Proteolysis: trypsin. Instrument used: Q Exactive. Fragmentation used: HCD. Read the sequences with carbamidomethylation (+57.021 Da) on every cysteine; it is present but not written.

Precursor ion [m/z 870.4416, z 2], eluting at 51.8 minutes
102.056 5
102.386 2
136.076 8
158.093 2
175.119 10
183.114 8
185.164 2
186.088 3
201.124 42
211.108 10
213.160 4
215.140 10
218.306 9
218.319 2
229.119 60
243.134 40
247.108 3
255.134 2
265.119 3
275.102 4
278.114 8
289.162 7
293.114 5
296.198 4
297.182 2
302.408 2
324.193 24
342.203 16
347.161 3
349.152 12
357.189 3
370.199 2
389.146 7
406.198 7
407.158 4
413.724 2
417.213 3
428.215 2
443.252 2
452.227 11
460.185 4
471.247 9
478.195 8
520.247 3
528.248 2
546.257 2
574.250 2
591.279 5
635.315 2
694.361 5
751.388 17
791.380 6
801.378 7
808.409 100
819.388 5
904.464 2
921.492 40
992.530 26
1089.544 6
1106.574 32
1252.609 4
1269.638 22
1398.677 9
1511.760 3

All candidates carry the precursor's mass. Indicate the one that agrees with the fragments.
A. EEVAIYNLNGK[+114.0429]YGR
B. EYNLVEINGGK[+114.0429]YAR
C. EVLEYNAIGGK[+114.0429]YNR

The answer is EVLEYNAIGGK[+114.0429]YNR, option C. Compare the matched b and y ions: 5 for A, 5 for B and 16 for C.

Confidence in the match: 99%
Assigned peaks: [(175.119, "y1"), (289.162, "y2"), (452.227, "y3"), (694.361, "y4"), (751.388, "y5"), (808.409, "y6"), (921.492, "y7"), (992.530, "y8"), (1106.574, "y9"), (1269.638, "y10"), (1398.677, "y11"), (1511.760, "y12"), (229.119, "b2"), (342.203, "b3"), (471.247, "b4"), (819.388, "b7"), (158.093, "y1-NH3"), (791.380, "y6-NH3"), (904.464, "y7-NH3"), (1089.544, "y9-NH3"), (1252.609, "y10-NH3"), (211.108, "b2-H2O"), (324.193, "b3-H2O"), (801.378, "b7-H2O"), (102.056, "a1"), (201.124, "a2"), (443.252, "a4"), (185.164, "int. VL-CO"), (186.088, "int. NA"), (213.160, "int. VL"), (215.140, "int. LE-CO"), (243.134, "int. LE"), (265.119, "int. EY-CO"), (275.102, "int. EY-H2O"), (278.114, "int. YN"), (293.114, "int. EY"), (349.152, "int. YNA"), (357.189, "int. GGK[+114.0429]"), (389.146, "int. EYN-H2O"), (406.198, "int. LEY"), (407.158, "int. EYN"), (478.195, "int. EYNA"), (136.076, "Y immonium")]